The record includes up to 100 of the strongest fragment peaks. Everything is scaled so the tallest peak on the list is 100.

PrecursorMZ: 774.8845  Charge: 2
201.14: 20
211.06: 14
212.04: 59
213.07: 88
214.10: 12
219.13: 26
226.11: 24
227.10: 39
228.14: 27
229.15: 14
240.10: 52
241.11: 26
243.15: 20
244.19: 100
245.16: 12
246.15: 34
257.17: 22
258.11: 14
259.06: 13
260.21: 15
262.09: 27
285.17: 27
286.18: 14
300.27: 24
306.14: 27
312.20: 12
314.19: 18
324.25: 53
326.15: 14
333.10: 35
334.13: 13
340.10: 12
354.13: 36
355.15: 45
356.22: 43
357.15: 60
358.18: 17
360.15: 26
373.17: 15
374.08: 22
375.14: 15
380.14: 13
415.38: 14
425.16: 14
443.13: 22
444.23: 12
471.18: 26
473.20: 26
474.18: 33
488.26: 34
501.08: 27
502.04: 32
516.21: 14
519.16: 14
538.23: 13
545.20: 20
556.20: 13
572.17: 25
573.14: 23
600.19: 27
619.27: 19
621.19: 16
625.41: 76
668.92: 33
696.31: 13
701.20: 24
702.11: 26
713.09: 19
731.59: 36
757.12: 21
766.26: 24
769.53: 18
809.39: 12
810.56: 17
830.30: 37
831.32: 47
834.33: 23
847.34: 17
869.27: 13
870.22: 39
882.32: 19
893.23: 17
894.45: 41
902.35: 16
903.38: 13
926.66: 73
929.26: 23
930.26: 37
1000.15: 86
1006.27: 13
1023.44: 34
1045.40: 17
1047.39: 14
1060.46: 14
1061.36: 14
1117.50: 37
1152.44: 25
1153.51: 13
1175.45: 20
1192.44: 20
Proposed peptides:
1) VISPEEYMNELPK | 0.99
Modified residues: none; Formula: C69H109N15O23S; Monoisotopic mass: 1547.7541 Da; Matched intensity: 25%; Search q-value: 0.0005; From protein: Asparagine synthetase [glutamine-hydrolyzing] 1 (asnB, P54420); Location: 316-328; Order not fixed by the main ion series: V1-I2, N9-E10, P12-K13
Peak annotations:
m/z 244.19: y2
m/z 213.07: b2
m/z 625.41: y10++
m/z 357.15: y3
m/z 894.45: y7
m/z 731.59: y6
m/z 1023.44: y8
m/z 668.92: y11++
m/z 600.19: y5
m/z 1152.44: y9
m/z 300.27: b3
m/z 226.11: y2-H2O
m/z 1175.45: b10-NH3
m/z 1192.44: b10
m/z 1045.40: b9-H2O
m/z 358.18: y3 M+1
m/z 1153.51: y9 M+1

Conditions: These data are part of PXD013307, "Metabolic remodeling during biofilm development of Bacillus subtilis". The sample analysed here came from Bacillus subtilis subsp. subtilis NCIB 3610 = ATCC 6051 = DSM 10. Sample details: strain: NCIB 3610; material: pellicle biofilm cells; time: 32 h. Digest: trypsin. Spectra were acquired by HCD fragmentation. Fragment tolerance: 0.5 m/z.